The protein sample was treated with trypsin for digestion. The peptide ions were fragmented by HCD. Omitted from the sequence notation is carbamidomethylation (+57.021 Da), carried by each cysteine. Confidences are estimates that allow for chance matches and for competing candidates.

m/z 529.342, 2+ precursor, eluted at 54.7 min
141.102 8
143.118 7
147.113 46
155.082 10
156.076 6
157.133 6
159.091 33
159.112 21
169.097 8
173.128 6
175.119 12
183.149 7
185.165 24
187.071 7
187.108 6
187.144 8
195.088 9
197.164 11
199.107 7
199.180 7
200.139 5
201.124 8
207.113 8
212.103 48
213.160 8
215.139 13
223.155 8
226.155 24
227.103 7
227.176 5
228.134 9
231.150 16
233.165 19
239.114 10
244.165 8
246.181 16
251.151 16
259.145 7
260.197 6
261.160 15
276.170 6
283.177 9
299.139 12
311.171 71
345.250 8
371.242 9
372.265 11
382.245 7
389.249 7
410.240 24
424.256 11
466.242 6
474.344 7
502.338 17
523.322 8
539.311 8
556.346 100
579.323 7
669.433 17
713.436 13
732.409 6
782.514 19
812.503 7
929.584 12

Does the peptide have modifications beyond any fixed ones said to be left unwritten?
No, there is none to report.

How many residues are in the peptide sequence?
9 residues long.

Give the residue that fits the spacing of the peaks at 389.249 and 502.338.
The spacing of 113.089 matches leucine or isoleucine (L/I), whose residue mass is 113.084.

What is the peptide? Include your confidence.
FKLLQALPK, probability 0.95

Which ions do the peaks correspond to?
{"147.113": "y1", "226.155": "y2-H2O", "244.165": "y2", "259.145": "b2-NH3", "276.170": "b2", "371.242": "b3-H2O", "389.249": "b3", "410.240": "int QALP", "474.344": "a4", "502.338": "b4", "539.311": "y5-NH3", "556.346": "y5", "669.433": "y6", "782.514": "y7"}

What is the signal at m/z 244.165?
The peak at m/z 244.165 comes from y2, that is, the last 2 residues (PK), charge 1+.

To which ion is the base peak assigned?
The signal at m/z 556.346 corresponds to y5, namely the last 5 residues (QALPK), charge 1+.

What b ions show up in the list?
b2, b3 and b4.

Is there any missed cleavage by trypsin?
1 in total, after K2.